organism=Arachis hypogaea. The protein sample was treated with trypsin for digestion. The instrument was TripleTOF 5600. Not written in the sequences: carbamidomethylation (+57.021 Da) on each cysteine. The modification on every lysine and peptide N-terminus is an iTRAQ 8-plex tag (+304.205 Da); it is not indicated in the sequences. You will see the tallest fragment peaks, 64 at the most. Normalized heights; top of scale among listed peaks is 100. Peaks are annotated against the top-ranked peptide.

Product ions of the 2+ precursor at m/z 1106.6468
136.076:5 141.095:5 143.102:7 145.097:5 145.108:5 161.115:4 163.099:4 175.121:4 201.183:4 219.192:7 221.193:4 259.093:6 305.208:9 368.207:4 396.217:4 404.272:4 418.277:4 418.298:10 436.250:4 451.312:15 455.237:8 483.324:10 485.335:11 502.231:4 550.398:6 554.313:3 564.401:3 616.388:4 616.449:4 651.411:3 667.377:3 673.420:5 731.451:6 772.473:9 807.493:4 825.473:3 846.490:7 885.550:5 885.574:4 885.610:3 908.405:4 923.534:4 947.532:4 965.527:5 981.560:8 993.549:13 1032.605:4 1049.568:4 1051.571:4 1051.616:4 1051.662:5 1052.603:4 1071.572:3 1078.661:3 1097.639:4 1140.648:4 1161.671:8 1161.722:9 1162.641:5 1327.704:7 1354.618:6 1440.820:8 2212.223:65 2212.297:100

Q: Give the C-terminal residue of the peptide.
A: Lysine, K.

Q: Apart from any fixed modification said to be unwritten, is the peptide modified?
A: No, nothing to report.

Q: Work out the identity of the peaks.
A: y1 (451.312), b3 (616.388), b4 (673.420), b5 (772.473), y4 (807.493), b6 (885.574), y6 (1051.616), precursor-H2O^2 (1097.639), b8 (1161.671), y7-H2O (1162.641), y8 (1327.704), y9 (1440.820)

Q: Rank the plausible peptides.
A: PLTGVIFEPFQEVK
Certainty: confident

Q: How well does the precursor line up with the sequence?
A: Theory gives m/z 1106.6455; the error is then +1.2 ppm.

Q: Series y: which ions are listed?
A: y1, y4, y6, y8 and y9.

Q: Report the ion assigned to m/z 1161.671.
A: Identity of m/z 1161.671: b8 - the first 8 residues (PLTGVIFE), charge 1+.